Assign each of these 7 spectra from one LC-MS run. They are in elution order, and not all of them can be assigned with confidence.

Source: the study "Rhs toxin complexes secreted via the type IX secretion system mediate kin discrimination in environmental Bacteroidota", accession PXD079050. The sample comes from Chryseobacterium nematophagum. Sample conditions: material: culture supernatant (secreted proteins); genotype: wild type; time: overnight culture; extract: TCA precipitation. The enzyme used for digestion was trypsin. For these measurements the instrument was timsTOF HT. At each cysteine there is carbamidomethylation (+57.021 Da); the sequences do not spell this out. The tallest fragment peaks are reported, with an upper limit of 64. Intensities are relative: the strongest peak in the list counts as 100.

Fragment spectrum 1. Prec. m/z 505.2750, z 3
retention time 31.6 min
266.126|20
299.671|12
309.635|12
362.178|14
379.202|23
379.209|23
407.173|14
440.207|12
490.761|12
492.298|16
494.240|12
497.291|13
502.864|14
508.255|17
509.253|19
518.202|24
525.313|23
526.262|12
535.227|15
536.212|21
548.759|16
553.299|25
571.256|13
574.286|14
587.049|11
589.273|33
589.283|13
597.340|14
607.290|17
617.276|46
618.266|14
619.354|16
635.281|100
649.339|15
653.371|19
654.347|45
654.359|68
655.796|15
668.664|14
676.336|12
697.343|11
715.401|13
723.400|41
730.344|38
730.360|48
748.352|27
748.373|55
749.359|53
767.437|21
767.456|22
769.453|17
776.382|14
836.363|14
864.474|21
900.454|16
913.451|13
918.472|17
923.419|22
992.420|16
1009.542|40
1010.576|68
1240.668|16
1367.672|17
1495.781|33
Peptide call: no reliable match
Neutral mass: 1512.803 Da

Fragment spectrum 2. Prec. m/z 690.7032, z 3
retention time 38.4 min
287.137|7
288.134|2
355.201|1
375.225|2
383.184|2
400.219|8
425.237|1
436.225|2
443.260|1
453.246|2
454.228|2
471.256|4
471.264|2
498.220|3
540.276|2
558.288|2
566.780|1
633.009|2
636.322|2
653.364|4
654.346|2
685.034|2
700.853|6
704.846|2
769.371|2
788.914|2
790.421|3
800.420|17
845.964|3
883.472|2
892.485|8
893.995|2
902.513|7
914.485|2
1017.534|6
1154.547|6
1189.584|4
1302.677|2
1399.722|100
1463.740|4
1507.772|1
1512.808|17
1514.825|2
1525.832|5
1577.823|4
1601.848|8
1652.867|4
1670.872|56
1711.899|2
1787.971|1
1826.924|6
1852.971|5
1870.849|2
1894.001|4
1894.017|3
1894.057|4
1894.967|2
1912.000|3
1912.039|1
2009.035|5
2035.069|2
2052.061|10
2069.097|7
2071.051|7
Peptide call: TGQLASIPIGDNGRNSIEVK at M+1
Probability correct: 0.90
Formula: C87H149N27O31
Neutral mass: 2069.088 Da (M+1 peak)
Ions assigned:
287.137|7 = b3
288.134|2 = n/a
355.201|1 = n/a
375.225|2 = y3
383.184|2 = n/a
400.219|8 = b4
425.237|1 = n/a
436.225|2 = n/a
443.260|1 = a5
453.246|2 = b5-18
454.228|2 = b5-17
471.256|4 = b5
471.264|2 = n/a
498.220|3 = n/a
540.276|2 = b6-18
558.288|2 = b6
566.780|1 = n/a
633.009|2 = n/a
636.322|2 = n/a
653.364|4 = b7-18
654.346|2 = b7-17
685.034|2 = n/a
700.853|6 = n/a
704.846|2 = n/a
769.371|2 = n/a
788.914|2 = n/a
790.421|3 = n/a
800.420|17 = n/a
845.964|3 = n/a
883.472|2 = y17-17^2
892.485|8 = n/a
893.995|2 = n/a
902.513|7 = y8
914.485|2 = n/a
1017.534|6 = n/a
1154.547|6 = n/a
1189.584|4 = n/a
1302.677|2 = n/a
1399.722|100 = n/a
1463.740|4 = n/a
1507.772|1 = n/a
1512.808|17 = n/a
1514.825|2 = n/a
1525.832|5 = n/a
1577.823|4 = n/a
1601.848|8 = n/a
1652.867|4 = y16-17
1670.872|56 = n/a
1711.899|2 = n/a
1787.971|1 = n/a
1826.924|6 = n/a
1852.971|5 = n/a
1870.849|2 = n/a
1894.001|4 = y18-17
1894.017|3 = n/a
1894.057|4 = n/a
1894.967|2 = n/a
1912.000|3 = n/a
1912.039|1 = n/a
2009.035|5 = n/a
2035.069|2 = n/a
2052.061|10 = n/a
2069.097|7 = p
2071.051|7 = n/a

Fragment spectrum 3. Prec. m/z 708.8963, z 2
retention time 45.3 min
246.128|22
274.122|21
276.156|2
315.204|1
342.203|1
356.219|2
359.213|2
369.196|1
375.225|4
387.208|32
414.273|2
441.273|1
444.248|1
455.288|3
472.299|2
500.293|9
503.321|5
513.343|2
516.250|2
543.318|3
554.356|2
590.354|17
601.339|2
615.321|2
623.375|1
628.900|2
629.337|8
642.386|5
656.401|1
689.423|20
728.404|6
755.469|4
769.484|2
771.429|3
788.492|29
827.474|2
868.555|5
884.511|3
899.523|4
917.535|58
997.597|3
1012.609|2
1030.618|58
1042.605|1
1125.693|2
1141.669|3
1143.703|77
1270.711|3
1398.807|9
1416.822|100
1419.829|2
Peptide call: unidentified
Neutral mass: 1415.778 Da
Several fragments fit a peptide of similar m/z: CILLEVVSKVQK, charge 2, m/z 708.42; its peaks: 274.122 b2; 387.208 b3; 500.293 b4; 629.337 b5; 728.404 b6; 827.474 b7; 1141.669 b10

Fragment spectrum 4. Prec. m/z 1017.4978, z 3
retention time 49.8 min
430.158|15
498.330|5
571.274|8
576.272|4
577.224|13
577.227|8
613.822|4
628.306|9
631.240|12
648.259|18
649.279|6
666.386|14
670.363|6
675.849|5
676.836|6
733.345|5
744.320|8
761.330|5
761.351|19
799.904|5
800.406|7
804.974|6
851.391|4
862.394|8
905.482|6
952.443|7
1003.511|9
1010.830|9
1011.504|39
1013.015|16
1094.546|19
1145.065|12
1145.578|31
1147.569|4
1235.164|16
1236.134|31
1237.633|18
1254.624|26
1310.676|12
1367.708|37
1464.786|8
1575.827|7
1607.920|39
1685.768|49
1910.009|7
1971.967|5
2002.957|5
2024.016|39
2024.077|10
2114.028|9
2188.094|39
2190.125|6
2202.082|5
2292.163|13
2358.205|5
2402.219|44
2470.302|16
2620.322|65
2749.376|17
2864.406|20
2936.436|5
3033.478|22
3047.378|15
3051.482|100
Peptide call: none found
Neutral mass: 3049.472 Da
Several fragments fit a peptide of similar m/z: NADEFALTYDTSGTVGPAIKDQAFNLYK, charge 3, m/z 1017.17; its peaks: 430.158 b4; 577.224 b5; 648.259 b6; 761.351 b7; 862.394 b8; 1464.786 y13; 1910.009 y18; 2188.094 y20; 2402.219 y22; 2620.322 y24; 2749.376 y25; 2864.406 y26

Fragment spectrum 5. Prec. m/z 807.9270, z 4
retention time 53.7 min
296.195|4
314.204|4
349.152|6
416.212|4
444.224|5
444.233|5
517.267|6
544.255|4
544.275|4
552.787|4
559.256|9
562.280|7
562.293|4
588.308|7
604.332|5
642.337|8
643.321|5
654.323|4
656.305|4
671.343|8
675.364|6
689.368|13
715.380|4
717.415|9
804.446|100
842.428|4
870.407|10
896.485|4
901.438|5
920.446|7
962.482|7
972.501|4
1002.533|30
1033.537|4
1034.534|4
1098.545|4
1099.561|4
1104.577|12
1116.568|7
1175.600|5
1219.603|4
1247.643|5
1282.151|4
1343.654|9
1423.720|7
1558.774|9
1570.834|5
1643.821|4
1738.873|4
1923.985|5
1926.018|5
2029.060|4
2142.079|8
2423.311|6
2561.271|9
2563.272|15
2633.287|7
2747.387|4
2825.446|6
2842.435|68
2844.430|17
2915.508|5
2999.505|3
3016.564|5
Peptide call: not identified
Neutral mass: 3227.679 Da

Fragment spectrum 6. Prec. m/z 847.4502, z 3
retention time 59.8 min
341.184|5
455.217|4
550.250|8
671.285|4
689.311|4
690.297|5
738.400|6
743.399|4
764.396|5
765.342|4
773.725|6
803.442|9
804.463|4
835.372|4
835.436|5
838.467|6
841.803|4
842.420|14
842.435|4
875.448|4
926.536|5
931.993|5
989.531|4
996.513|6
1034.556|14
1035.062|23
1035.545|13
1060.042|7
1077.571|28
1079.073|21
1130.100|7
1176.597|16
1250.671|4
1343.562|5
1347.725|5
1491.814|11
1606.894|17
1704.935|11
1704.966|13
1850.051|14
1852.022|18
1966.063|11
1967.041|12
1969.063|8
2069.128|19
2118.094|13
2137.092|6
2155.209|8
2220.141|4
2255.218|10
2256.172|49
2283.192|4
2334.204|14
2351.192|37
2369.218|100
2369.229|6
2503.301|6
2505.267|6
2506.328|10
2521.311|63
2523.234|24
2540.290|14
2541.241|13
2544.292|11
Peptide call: no reliable match
Neutral mass: 2539.329 Da
Several fragments fit a peptide of similar m/z: AVNTSTDFVIQLDNAIKNSYVVK, charge 3, m/z 847.12; its peaks: 689.311 b7; 1176.597 b11; 1250.671 y11; 1491.814 y13; 1966.063 y17; 2369.229 y21

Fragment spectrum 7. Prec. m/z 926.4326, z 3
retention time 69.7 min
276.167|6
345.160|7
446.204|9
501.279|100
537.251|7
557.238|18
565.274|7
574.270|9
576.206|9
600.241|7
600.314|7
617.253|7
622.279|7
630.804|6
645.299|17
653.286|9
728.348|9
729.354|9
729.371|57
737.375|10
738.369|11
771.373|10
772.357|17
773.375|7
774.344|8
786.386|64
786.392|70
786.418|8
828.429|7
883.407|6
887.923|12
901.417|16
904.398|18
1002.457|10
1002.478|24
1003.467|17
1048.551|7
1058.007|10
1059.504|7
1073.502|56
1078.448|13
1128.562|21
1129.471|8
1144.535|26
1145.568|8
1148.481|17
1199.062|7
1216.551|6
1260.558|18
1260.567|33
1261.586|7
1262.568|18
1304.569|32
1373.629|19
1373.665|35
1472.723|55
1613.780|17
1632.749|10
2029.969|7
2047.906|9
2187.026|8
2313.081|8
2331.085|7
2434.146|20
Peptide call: no peptide assigned
Neutral mass: 2776.276 Da
Several fragments fit a peptide of similar m/z: NMVTGAAQMDGAILVCAATDGPMPQTR, charge 3, m/z 926.10; its peaks: 276.167 y2; 345.160 b3; 446.204 b4; 501.279 y4; 645.299 b7; 729.371 y6; 786.392 y7; 901.417 y8; 904.398 b9; 1073.502 y10; 1144.535 y11; 1260.567 b13; 1304.569 y12; 1472.723 b15; 1632.749 b16; 2331.085 y23